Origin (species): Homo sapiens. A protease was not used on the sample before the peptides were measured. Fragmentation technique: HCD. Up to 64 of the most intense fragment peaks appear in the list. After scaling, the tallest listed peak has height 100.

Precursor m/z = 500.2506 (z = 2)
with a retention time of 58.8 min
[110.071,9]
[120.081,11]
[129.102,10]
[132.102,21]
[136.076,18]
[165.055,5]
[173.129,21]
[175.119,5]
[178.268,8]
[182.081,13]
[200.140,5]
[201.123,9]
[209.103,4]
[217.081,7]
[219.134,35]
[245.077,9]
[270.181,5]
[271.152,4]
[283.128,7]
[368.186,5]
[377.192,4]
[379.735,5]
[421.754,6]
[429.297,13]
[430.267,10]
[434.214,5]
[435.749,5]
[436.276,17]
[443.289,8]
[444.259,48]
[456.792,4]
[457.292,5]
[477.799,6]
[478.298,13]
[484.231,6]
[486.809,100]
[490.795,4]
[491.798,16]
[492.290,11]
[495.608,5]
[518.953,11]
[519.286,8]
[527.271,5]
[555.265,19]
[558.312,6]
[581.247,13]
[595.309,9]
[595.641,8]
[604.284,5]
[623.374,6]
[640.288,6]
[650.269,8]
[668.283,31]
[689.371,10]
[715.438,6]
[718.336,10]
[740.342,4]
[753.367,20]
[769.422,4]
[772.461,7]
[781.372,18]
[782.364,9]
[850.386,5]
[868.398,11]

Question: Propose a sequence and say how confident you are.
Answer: NRYM[+15.9949]SISL
Confidence: very high
Alternatives: none found

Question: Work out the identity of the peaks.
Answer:
| m/z | ion |
|---|---|
| 219.134 | y_2 |
| 668.283 | b_5 |
| 132.102 | y_1 |
| 753.367 | a_6 |
| 781.372 | b_6 |
| 136.076 | imm. Y |
| 581.247 | b_4 |
| 868.398 | b_7 |
| 201.123 | y_2-H2O |
| 650.269 | b_5-H2O |
| 640.288 | a_5 |
| 434.214 | b_3 |
| 604.284 | b_5-CH4SO |
| 850.386 | b_7-H2O |
| 271.152 | b_2 |

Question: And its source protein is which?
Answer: G-protein coupled receptor 35 (GPR35, Q9HC97), residues 99 to 106.

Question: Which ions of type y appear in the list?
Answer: y1 and y2.

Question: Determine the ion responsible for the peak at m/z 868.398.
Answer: The peak at m/z 868.398 comes from b_7, that is, the first 7 residues (NRYMSIS), charge 1+.